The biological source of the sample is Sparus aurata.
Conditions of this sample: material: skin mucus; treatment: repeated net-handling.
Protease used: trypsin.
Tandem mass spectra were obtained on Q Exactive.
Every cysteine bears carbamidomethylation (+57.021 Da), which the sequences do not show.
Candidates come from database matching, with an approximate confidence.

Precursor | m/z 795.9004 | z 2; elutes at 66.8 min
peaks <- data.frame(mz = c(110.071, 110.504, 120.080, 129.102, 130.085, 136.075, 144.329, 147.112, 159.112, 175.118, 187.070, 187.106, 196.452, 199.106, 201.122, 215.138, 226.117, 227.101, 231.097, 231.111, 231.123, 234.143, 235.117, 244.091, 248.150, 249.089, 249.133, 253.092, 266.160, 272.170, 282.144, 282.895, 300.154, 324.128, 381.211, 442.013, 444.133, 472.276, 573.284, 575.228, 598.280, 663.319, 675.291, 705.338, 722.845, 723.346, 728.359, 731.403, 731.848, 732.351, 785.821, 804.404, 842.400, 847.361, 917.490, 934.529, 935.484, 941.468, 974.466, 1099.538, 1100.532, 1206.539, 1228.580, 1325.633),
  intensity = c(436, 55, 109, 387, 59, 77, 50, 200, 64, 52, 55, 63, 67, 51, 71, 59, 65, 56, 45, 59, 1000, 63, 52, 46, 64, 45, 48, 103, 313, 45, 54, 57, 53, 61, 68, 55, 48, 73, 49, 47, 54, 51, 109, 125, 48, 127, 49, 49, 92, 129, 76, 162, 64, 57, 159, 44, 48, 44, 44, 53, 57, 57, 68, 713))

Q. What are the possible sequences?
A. KHPEASVNFAEFSK
P(correct): 99%

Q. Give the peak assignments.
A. 110.071 is immonium H | 120.080 is immonium F | 129.102 is y1-H2O | 130.085 is y1-NH3 | 147.112 is y1 | 234.143 is y2 | 248.150 is b2-H2O | 249.133 is b2-NH3 | 266.160 is b2 | 381.211 is y3 | 598.280 is internal PEASVN | 663.319 is y12++ | 722.845 is b13++ | 728.359 is y6 | 731.848 is y13++ | 732.351 is y13++ iso1 | 842.400 is y7 | 941.468 is y8 | 1099.538 is y10 | 1228.580 is y11 | 1325.633 is y12